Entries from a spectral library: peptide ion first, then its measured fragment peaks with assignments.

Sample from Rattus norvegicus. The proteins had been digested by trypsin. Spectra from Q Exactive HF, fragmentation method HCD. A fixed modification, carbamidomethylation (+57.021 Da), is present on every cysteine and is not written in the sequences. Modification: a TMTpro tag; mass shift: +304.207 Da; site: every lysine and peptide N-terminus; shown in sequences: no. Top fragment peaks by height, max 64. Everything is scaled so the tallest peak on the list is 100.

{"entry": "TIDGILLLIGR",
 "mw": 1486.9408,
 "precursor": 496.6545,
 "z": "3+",
 "peaks": [[120.081, 32], [121.089, 6], [136.076, 7], [143.947, 4], [158.093, 21, "y1-17"], [159.092, 21], [170.426, 4], [171.113, 10, "internal GI"], [174.426, 4], [175.119, 42, "y1"], [199.181, 50, "internal IL-28"], [212.251, 5], [213.757, 5], [215.114, 21, "y2-17"], [225.098, 8], [227.176, 35, "internal IL"], [230.171, 8], [232.140, 22, "y2"], [274.072, 4], [299.278, 5], [304.024, 53], [305.215, 15, "whole tag"], [307.631, 5], [328.198, 12, "y3-17"], [340.260, 8, "internal ILL"], [343.735, 5], [344.701, 4], [345.224, 34, "y3"], [358.197, 5], [358.698, 8], [362.236, 5], [379.740, 5], [382.699, 5], [403.636, 4], [406.261, 40, "b1"], [406.466, 4], [418.299, 8], [451.235, 6], [451.320, 8], [451.737, 9], [458.309, 65, "y4"], [460.287, 5], [491.278, 8], [519.346, 19, "b2"], [559.356, 9], [571.393, 55, "y5"], [578.326, 5], [580.305, 5], [630.393, 6], [634.373, 30, "b3"], [684.477, 39, "y6"], [691.395, 100, "b4"], [696.541, 6], [696.571, 5], [716.389, 7], [770.035, 5], [776.484, 20, "a5"], [804.479, 31, "b5"], [917.561, 9, "b6"], [917.631, 5], [1037.159, 5], [1052.223, 5], [1254.924, 5]]}
Chance of being right: 99%